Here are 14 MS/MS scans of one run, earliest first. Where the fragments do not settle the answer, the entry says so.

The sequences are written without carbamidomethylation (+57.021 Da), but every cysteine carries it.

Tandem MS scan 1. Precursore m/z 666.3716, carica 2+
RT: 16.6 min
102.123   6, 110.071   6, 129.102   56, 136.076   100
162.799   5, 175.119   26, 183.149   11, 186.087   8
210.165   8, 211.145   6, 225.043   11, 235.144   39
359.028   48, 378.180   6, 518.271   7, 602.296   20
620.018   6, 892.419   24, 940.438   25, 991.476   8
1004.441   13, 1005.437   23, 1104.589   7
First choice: KVIVGEVQTCAK
Probability correct: 90%
PTMs: only the fixed ones
Molecular formula: C57H102N16O18S
Ions assigned:
- 129.10: y1-H2O
- 892.42: y8
- 991.48: y9
- 1104.59: y10
- 211.15: b2-NH3
- 378.18: y3

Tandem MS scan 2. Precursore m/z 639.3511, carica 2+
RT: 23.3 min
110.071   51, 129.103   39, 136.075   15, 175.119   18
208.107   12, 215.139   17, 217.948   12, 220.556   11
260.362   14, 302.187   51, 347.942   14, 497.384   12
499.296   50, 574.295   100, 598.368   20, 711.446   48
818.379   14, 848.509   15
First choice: VSDGAHLVPVGAR
Probability correct: 90%
PTMs: none
Molecular formula: C55H92N18O17
Ions assigned:
- 110.07: imm(H)
- 499.30: y5
- 711.45: y7
- 598.37: y6
- 175.12: y1
- 848.51: y8

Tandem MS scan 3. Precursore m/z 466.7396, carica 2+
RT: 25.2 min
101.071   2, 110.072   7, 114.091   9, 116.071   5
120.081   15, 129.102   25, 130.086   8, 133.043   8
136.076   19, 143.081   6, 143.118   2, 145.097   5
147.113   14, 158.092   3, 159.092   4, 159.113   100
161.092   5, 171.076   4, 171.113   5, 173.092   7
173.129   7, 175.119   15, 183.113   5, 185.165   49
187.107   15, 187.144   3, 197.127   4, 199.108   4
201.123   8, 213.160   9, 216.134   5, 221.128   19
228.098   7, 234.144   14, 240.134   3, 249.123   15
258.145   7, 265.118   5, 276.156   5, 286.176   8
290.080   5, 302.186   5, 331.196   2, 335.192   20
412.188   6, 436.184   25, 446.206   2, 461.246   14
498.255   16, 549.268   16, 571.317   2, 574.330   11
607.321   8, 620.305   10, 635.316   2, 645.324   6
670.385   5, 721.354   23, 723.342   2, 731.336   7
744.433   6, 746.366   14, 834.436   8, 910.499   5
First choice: SVTFYTSK
Probability correct: 99%
PTMs: none
Molecular formula: C43H65N9O14
Ions assigned:
- 159.11: a2
- 129.10: y1-H2O
- 335.19: y3
- 136.08: imm(Y)
- 498.26: y4
- 120.08: imm(F)
- 187.11: b2
- 234.14: y2
- 147.11: y1
- 746.37: y6
- 130.09: y1-NH3
- 645.32: y5
- 412.19: int TFY
- 216.13: y2-H2O
Apparently also in the isolation window: VLTALCEK, charge 2, m/z 467.26; its peaks: b2 213.16, y2 276.16, y3 436.18, y4 549.27, y5 620.31, y6 721.35, y7 834.44

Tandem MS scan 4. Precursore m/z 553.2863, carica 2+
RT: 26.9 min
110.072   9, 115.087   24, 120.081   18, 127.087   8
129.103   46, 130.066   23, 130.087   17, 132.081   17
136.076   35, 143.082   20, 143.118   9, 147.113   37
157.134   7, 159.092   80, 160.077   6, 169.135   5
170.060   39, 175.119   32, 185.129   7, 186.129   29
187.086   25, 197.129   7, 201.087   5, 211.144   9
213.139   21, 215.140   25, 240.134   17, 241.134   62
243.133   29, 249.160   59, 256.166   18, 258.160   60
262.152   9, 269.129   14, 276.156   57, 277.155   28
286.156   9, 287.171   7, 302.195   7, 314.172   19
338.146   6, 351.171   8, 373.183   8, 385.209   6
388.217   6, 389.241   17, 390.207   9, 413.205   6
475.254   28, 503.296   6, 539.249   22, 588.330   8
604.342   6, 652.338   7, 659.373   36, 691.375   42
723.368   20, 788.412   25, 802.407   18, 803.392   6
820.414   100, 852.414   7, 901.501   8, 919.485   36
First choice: WVESTLQSR
Probability correct: 99%
PTMs: none
Molecular formula: C48H76N14O16
Ions assigned:
- 820.41: y7
- 159.09: imm(W)
- 258.16: a2
- 691.38: y6
- 919.49: y8
- 175.12: y1
- 802.41: y7-H2O
- 286.16: b2
- 390.21: y3
- 262.15: y2
- 373.18: y3-NH3
- 803.39: y7-NH3
- 503.30: y4
- 604.34: y5

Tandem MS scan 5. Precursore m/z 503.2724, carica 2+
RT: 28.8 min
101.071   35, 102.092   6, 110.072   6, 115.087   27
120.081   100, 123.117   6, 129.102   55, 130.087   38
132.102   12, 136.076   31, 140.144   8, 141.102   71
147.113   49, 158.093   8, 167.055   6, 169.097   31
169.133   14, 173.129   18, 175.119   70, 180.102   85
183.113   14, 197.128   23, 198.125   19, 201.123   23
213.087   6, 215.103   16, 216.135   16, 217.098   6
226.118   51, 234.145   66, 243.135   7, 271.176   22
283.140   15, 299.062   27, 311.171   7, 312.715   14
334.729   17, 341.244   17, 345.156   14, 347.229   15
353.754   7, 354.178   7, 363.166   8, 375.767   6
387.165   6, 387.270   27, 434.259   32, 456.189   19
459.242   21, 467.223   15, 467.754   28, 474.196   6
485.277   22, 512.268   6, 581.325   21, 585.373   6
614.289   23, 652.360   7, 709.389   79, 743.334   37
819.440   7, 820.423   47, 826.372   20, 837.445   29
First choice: APQGAFSLSK
Probability correct: 99%
PTMs: none
Molecular formula: C45H72N12O14
Ions assigned:
- 120.08: imm(F)
- 709.39: y7
- 141.10: a2
- 234.15: y2
- 129.10: y1-H2O
- 226.12: int PQ
- 147.11: y1
- 820.42: y8-NH3
- 130.09: y1-NH3
- 101.07: imm(Q)
- 434.26: y4
- 169.10: b2
- 837.45: y8
- 467.75: y9++
- 201.12: int SL
- 581.33: y5
- 459.24: y9-NH3++
- 198.13: int PQ-CO
- 173.13: int SL-CO
- 216.14: y2-H2O
- 347.23: y3
- 283.14: int PQG
- 183.11: int SL-H2O
- 363.17: int GAFS
- 354.18: b4
- 652.36: y6
- 819.44: y8-H2O

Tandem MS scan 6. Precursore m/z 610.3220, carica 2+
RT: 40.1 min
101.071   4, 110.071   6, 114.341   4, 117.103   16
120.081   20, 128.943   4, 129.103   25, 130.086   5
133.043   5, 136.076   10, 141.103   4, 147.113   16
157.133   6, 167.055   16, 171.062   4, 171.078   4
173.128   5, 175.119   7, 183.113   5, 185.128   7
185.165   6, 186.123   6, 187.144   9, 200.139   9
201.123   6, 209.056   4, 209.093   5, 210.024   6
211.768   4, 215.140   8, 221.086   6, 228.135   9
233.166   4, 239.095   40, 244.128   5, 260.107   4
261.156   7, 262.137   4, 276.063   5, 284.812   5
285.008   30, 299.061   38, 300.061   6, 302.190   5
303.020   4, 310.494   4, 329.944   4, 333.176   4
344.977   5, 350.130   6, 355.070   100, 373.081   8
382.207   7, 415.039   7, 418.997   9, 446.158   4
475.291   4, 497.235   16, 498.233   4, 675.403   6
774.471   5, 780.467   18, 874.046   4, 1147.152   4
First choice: VCDAVSITLNK
Probability correct: 90%
PTMs: only the fixed ones
Molecular formula: C51H90N14O18S
Ions assigned:
- 129.10: y1-H2O
- 147.11: y1
- 261.16: y2
- 675.40: y6
- 774.47: y7
- 133.04: imm(C(cam))
- 244.13: y2-NH3
- 130.09: y1-NH3
- 260.11: b2
- 475.29: y4

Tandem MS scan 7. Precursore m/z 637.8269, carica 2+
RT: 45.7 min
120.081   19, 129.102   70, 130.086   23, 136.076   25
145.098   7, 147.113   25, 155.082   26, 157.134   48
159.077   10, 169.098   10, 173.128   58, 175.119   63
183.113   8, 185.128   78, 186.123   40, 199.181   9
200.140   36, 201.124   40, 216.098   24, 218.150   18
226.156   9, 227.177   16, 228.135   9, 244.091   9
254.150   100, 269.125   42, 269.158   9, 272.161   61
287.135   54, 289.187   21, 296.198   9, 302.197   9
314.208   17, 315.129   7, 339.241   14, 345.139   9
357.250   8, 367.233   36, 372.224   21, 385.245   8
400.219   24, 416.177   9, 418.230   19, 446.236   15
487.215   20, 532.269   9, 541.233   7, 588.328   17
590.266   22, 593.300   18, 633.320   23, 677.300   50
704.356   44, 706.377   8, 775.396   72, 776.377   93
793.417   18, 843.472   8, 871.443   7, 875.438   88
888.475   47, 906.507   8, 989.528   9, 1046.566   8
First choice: ATNIVVSGGWDR
Probability correct: 99%
PTMs: none
Molecular formula: C55H87N17O18
Ions assigned:
- 875.44: y8
- 175.12: y1
- 287.14: b3
- 677.30: y6
- 269.13: b3-H2O
- 155.08: b2-H2O
- 400.22: b4
- 590.27: y5
- 372.22: a4
- 593.30: y11-H2O++
- 145.10: a2
Apparently also in the isolation window: LASILAATNEAAK, charge 2, m/z 636.87; its peaks: y1 147.11, b2 185.13, y2 218.15, b3 272.16, y3 289.19, b4 385.25, y4 418.23, y6 633.32, y7 704.36, y8 775.40, y9 888.48

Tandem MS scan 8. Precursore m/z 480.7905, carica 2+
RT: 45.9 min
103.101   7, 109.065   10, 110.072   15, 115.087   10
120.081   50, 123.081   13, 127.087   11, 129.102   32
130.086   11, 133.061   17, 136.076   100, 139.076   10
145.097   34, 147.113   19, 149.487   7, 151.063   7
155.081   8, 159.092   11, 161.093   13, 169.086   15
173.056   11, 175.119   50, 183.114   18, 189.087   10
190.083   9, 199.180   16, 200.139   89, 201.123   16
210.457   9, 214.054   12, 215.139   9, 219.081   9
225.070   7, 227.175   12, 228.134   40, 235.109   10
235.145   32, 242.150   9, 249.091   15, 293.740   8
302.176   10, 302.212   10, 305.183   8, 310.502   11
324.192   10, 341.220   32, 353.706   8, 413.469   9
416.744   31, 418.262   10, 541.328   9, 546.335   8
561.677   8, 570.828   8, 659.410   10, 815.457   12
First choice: TSLLQLSAK
Probability correct: 90%
PTMs: none
Molecular formula: C42H77N11O14
Ions assigned:
- 200.14: y2-H2O
- 129.10: y1-H2O
- 147.11: y1
- 201.12: y2-NH3
- 161.09: a2
- 130.09: y1-NH3
- 189.09: b2
- 302.18: b3
- 418.26: y4
- 659.41: y6
- 305.18: y3

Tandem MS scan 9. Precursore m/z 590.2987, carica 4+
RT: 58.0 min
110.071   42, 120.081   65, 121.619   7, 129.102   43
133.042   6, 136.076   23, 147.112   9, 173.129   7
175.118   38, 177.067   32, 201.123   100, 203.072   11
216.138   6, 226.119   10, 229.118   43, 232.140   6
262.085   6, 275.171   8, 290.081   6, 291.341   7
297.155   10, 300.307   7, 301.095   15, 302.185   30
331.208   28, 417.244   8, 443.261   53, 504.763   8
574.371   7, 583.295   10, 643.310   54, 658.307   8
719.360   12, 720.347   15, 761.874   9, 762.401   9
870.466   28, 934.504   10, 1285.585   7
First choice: ARDSVEIVHYDPGTVEFPAGAK
Probability correct: 90%
PTMs: none
Molecular formula: C105H160N28O34
Ions assigned:
- 201.12: y2-NH3
- 120.08: imm(F)
- 643.31: b11++
- 443.26: y5
- 129.10: y1-H2O
- 229.12: int VE
- 110.07: imm(H)
- 870.47: b8
- 136.08: imm(Y)
- 720.35: b13++
- 297.16: int PAGA
- 226.12: int PAG
- 147.11: y1
- 275.17: y3
- 658.31: b6

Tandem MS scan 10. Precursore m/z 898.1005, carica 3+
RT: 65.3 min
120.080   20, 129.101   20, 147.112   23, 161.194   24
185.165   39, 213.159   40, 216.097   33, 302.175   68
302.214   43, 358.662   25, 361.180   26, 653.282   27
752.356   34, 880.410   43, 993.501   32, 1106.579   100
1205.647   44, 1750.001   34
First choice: SQTFSTHQDNQNVVLIQVYEGER
Probability correct: 90%
PTMs: none
Molecular formula: C115H178N34O41
Ions assigned:
- 1106.58: y9
- 1205.65: y10
- 880.41: y7
- 213.16: int VL
- 185.17: int VL-CO
- 752.36: y6
- 216.10: b2
- 993.50: y8
- 653.28: y5
- 361.18: y3
- 120.08: imm(F)

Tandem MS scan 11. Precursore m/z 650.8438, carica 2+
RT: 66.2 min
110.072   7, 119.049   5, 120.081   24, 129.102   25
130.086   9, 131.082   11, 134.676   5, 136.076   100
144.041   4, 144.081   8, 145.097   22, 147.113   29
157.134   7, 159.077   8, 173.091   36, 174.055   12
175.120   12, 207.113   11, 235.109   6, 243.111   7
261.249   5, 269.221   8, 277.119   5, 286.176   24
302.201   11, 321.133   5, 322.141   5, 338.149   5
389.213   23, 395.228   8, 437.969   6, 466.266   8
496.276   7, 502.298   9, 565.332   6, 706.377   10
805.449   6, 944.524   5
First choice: SAYAETIVAFTK
Probability correct: 99%
PTMs: none
Molecular formula: C60H93N13O19
Ions assigned:
- 136.08: imm(Y)
- 147.11: y1
- 129.10: y1-H2O
- 120.08: imm(F)
- 207.11: int AY-CO
- 131.08: a2
- 130.09: y1-NH3
- 466.27: y4
- 159.08: b2
- 395.23: y3
- 565.33: y5
- 235.11: int AY
- 322.14: b3

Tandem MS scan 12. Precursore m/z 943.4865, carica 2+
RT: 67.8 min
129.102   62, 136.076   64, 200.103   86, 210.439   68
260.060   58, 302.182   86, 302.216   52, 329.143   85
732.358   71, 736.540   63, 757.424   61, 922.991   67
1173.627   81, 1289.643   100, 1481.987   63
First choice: AQELGVDLNTITGTGPSGR
Probability correct: 60%
Ions assigned:
- 200.10: b2
- 329.14: b3
- 1173.63: y12
- 732.36: y8

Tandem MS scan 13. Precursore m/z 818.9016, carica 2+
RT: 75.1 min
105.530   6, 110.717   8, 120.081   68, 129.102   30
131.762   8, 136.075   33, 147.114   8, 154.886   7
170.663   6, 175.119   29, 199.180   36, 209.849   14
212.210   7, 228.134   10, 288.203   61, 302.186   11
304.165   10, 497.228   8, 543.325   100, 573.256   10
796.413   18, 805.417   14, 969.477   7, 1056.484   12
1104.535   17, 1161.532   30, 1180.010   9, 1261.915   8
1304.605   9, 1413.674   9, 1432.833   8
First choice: GVFATGPSDFDPTGLR
Probability correct: 90%
PTMs: none
Molecular formula: C73H109N19O24
Ions assigned:
- 543.33: y5
- 120.08: imm(F)
- 288.20: y2
- 129.10: a2
- 175.12: y1
- 1104.54: y10
- 805.42: y7
- 304.17: b3

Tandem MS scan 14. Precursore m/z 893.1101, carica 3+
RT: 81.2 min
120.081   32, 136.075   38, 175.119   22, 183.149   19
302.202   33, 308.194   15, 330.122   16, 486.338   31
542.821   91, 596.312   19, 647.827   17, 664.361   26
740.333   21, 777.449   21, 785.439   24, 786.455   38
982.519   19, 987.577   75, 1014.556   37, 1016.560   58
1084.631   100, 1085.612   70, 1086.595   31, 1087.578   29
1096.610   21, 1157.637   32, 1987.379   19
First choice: FSPYHNIDPTEEYPPILVTTSTR
Probability correct: 60%
Ions assigned:
- 1084.63: y10
- 542.82: y10++
- 987.58: y9
- 136.08: imm(Y)
- 120.08: imm(F)
- 664.36: y6
- 175.12: y1
- 740.33: int PYHNID
- 777.45: y7
- 308.19: int PPI

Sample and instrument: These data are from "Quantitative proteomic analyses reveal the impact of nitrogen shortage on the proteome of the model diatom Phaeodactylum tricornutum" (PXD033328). The sample under study is from Phaeodactylum tricornutum. Sample details: strain: Pt1 CCMP2561; material: cells; time: 7 days. Protease: trypsin. How were the spectra acquired? On Q Exactive HF, using HCD.